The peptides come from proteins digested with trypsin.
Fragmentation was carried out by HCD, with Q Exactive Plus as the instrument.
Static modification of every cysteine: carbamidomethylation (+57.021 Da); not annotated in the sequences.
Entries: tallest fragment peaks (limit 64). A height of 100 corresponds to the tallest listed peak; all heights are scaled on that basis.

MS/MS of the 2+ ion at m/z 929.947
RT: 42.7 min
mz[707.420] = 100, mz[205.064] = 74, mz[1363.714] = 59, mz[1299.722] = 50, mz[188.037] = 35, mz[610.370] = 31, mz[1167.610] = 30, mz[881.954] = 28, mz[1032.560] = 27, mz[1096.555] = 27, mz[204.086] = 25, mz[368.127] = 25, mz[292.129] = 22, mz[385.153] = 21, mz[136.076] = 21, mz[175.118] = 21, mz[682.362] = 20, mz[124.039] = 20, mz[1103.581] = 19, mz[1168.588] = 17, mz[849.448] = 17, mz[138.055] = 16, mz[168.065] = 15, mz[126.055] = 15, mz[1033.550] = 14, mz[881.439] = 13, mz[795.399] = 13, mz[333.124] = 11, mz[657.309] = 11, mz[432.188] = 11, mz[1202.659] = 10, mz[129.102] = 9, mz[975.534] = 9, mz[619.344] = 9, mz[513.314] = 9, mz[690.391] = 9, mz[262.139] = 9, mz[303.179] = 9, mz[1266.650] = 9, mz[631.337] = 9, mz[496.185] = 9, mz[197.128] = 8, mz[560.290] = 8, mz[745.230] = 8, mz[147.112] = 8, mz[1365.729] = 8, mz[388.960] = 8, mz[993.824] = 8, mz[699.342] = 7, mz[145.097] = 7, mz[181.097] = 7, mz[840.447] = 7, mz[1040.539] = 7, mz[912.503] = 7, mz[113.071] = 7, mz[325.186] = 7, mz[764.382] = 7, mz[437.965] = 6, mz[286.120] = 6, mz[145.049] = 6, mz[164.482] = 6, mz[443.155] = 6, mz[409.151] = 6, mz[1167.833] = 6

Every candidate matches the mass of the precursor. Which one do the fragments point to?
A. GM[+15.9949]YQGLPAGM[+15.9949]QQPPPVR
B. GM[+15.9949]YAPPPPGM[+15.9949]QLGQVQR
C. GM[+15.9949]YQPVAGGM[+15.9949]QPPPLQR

GM[+15.9949]YQPVAGGM[+15.9949]QPPPLQR, choice C. Matching b and y ions: 7 for A, 4 for B and 12 for C.

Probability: 99%
Identified fragments: 175.12 y1 | 303.18 y2 | 513.31 y4 | 610.37 y5 | 707.42 y6 | 1096.56 y10 | 1266.65 y12 | 1363.71 y13 | 682.36 y13(2+) | 205.06 b2 | 368.13 b3 | 496.19 b4 | 690.39 y6-NH3 | 975.53 y9-CH4SO | 1032.56 y10-CH4SO | 1202.66 y12-CH4SO | 1299.72 y13-CH4SO | 432.19 b4-CH4SO | 699.34 b7-CH4SO | 197.13 PV internal | 292.13 YQ internal | 325.19 QPV internal | 333.12 GM[+15.9949]Q internal | 136.08 imm Y